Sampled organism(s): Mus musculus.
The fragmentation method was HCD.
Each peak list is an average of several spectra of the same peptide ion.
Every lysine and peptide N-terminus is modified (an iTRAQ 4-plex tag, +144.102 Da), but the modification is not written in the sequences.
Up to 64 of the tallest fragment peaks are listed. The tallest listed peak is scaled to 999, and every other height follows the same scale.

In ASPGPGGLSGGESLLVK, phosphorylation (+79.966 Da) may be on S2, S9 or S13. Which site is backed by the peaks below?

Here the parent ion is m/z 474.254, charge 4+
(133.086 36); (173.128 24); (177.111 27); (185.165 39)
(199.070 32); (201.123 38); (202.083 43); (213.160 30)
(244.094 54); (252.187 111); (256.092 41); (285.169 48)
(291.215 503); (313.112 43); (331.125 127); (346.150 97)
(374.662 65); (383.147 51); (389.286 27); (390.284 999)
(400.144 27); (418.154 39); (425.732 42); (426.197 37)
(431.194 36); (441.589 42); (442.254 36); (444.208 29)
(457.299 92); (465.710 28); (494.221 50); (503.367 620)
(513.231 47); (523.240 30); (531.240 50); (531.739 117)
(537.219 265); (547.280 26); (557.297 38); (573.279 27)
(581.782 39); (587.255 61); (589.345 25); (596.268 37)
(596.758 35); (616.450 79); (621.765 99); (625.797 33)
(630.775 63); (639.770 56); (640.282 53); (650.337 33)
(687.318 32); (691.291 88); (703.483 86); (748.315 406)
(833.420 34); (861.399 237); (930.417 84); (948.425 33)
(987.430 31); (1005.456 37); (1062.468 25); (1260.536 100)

The site of modification is S2; the peptide is AS[Phospho]PGPGGLSGGESLLVK. Checked against b4 at 537.219, b7 at 748.315 and b8 at 861.399: S2 fits, no fit for S9. Putting the modification on S2 matches b4 at 537.219, b7 at 748.315 and b8 at 861.399; putting it on S13 does not.

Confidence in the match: 0.99
Peak assignments:
291.22: y1
390.28: y2
503.37: y3
252.19: y3++
616.45: y4
703.48: y5
383.15: b2
537.22: b4
691.29: b6
748.32: b7
861.40: b8
948.43: b9
1005.46: b10
1062.47: b11
285.17: b2-H3PO4
650.34: b7-H3PO4
930.42: b9-H2O
1260.54: b13-H2O
173.13: int LS-CO
185.17: int LV-CO
201.12: int LS
202.08: int SGG
213.16: int LV
244.09: int GGE
331.13: int SGGE